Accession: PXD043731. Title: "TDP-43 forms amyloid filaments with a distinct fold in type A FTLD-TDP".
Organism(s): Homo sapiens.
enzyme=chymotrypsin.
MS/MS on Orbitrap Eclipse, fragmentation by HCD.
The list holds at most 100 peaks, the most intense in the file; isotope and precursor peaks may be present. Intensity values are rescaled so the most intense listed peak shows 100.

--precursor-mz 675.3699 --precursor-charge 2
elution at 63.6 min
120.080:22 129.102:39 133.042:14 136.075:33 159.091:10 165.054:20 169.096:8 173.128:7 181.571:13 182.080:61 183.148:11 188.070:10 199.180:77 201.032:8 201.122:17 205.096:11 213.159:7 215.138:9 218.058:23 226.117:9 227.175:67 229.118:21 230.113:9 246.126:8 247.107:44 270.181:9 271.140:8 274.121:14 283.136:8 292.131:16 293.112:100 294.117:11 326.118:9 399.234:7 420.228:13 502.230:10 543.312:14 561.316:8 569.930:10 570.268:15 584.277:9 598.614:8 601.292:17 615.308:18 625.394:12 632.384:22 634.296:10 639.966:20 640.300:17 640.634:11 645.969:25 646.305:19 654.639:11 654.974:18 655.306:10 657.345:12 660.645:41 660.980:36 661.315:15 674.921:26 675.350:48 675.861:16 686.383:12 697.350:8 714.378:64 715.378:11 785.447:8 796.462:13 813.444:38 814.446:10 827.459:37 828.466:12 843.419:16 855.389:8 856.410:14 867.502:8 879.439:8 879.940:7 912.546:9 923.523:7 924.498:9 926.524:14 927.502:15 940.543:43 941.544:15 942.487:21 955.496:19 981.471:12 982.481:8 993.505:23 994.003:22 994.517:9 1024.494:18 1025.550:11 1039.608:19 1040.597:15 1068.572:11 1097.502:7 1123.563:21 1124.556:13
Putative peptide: ILVGNKSDLVEY (secure)
Chemical formula: C61H100N14O20; Theoretical neutral mass: 1348.7238 Da; Error: +1.0 ppm; Explained intensity: 31%; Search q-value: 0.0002; Source protein: Mitochondrial Rho GTPase 1 (RHOT1, Q8IXI2); Residues: 114-125; Organism: Homo sapiens; Neutral mass: 1348.725 Da
Fragment annotation: [(293.112, "y2-H2O"), (199.180, "a2"), (227.175, "b2"), (182.080, "y1"), (940.543, "b9"), (827.459, "b8"), (136.075, "immonium Y"), (1123.563, "y10"), (1039.608, "b10"), (1024.494, "y9"), (941.544, "b9 iso1"), (828.466, "b8 iso1"), (625.394, "b6"), (294.117, "y2-H2O iso1"), (912.546, "a9"), (270.181, "internal-LVG"), (271.140, "internal-VGN"), (399.234, "internal-VGNK"), (923.523, "b9-NH3")]